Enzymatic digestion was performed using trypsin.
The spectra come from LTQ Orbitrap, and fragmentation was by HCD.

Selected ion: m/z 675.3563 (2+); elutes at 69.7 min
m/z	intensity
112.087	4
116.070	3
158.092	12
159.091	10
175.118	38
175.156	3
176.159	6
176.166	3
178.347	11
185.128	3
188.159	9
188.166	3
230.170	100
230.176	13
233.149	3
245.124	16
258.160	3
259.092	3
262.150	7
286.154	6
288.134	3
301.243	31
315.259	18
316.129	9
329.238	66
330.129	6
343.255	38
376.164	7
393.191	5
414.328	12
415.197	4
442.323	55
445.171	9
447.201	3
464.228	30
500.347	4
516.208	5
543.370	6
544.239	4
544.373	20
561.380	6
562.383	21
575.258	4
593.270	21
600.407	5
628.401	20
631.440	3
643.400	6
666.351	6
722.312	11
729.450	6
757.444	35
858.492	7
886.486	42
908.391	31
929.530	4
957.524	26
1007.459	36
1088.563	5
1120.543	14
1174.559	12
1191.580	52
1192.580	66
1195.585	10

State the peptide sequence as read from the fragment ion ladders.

For precursor m/z 675.3563 and charge 2+: neutral mass 1348.698 Da.

y ions in order from the C-terminus, measured from water plus a proton (19.018):
y1 175.118: +156.100 = R
y2 262.150: +87.032 = S
y3 393.191: +131.041 = M
y4 464.228: +71.037 = A
y5 593.270: +129.042 = E
y6 722.312: +129.042 = E
y7 908.391: +186.079 = W
y8 1007.459: +99.068 = V
Intact peptide (MH+) less the final y ion: 342.25 = L/I with the terminal +229.16

The b ions, taken from the N-terminus, build up from a proton (1.007):
b1 343.255: +342.248 = L/I with the terminal +229.16
b2 442.323: +99.068 = V
b3 628.401: +186.078 = W
b4 757.444: +129.043 = E
b5 886.486: +129.042 = E
b6 957.524: +71.038 = A
b7 1088.563: +131.039 = M
Gap between the last b ion and the whole peptide (MH+, less water): 243.13 = a gap, perhaps R + S

The match is [+229.1629]-LVWEEAMSR (calculated mass 1348.701 Da). Telling L from I takes more than these masses.

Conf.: 99%
Marked peaks: R-NH3 immonium at 112.087; y1-NH3 at 158.092; W immonium at 159.091; y1 at 175.118; cleaved tag at 230.170; y2-NH3 at 245.124; VW-CO internal at 258.160; EE internal at 259.092; y2 at 262.150; VW internal at 286.154; y5-H2O 2+ at 288.134; a1 at 315.259; WE internal at 316.129; EEA internal at 330.129; b1 at 343.255; y3-NH3 at 376.164; y3 at 393.191; a2 at 414.328; VWE internal at 415.197; b2 at 442.323; WEE internal at 445.171; y4-NH3 at 447.201; y4 at 464.228; WEEA internal at 516.208; VWEE internal at 544.239; y5-H2O at 575.258; y5 at 593.270; a3 at 600.407; b3 at 628.401; precursor-H2O 2+ at 666.351; y6 at 722.312; a4 at 729.450; b4 at 757.444; a5 at 858.492; b5 at 886.486; y7 at 908.391; a6 at 929.530; b6 at 957.524; y8 at 1007.459; b7 at 1088.563